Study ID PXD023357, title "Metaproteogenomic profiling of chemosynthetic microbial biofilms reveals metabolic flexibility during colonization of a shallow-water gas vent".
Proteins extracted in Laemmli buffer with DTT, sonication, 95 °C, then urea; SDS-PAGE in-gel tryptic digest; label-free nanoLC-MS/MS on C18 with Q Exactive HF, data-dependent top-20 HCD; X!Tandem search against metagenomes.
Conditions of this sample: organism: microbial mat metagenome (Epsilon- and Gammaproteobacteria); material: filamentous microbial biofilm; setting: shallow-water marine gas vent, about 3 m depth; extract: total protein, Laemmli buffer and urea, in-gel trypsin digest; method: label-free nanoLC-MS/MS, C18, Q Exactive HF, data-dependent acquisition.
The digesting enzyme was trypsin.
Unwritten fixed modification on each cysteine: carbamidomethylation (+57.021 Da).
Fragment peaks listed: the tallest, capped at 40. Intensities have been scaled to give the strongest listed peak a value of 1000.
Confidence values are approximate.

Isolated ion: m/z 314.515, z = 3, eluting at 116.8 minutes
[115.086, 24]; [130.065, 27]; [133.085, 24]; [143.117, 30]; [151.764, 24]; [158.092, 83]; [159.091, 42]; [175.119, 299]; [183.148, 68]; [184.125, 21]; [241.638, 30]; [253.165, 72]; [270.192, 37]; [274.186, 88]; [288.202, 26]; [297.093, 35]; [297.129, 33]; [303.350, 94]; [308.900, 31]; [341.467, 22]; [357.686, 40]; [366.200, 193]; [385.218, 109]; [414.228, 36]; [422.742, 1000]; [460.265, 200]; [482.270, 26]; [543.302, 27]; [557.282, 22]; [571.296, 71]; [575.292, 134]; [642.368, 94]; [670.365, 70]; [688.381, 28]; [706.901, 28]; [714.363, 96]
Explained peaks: y1 +R = 175.12, y2 +V = 274.19, y3 +W = 460.27, y4 +D = 575.29, y5^2 +R = 366.20, y6^2 +I = 422.74, b3^2 +PIR = 184.13, b4 +D = 482.27, b4^2 = 241.64, y1-NH3 = 158.09, y4-H2O = 557.28, y5-NH3 = 714.36, y5-NH3^2 = 357.69, y6-NH3^2 = 414.23, a2 = 183.15, internal IR = 270.19, internal IRD = 385.22, internal IRDW = 571.30, W immonium = 159.09
Best candidate: PIRDWVR, probability 99%
PTMs: none; Formula: C43H68N14O10; Theoretical neutral mass: 940.5243 Da; Observed mass: 940.523 Da; Termini: one end was not made by the enzyme; Residues the ladder does not order: none